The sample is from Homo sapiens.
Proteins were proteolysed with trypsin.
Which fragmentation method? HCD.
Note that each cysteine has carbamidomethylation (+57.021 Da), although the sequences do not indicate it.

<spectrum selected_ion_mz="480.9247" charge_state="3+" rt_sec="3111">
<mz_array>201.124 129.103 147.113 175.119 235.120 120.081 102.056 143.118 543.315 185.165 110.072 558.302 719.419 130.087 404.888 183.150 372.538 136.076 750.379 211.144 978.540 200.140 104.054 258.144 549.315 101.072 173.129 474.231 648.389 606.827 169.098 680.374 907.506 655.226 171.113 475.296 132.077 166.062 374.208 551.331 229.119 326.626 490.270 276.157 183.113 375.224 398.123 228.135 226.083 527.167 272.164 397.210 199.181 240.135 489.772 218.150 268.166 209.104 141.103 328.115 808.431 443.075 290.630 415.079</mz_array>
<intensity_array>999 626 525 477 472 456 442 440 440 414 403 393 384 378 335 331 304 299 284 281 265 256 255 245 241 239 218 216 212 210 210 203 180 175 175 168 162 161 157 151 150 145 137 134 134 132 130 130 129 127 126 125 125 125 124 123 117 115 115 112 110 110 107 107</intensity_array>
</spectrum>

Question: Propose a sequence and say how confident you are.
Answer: DLPHAVQETFKR
Certainty: secure

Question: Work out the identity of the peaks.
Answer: 201.12 -> a2 | 175.12 -> y1 | 120.08 -> imm F | 102.06 -> imm E | 110.07 -> imm H | 558.30 -> y9++ | 404.89 -> y10+++ | 372.54 -> y9+++ | 978.54 -> y8 | 101.07 -> imm Q | 606.83 -> y10++ | 680.37 -> y5 | 907.51 -> y7 | 551.33 -> y4 | 229.12 -> b2 | 490.27 -> y8++ iso1 | 489.77 -> y8++ | 808.43 -> y6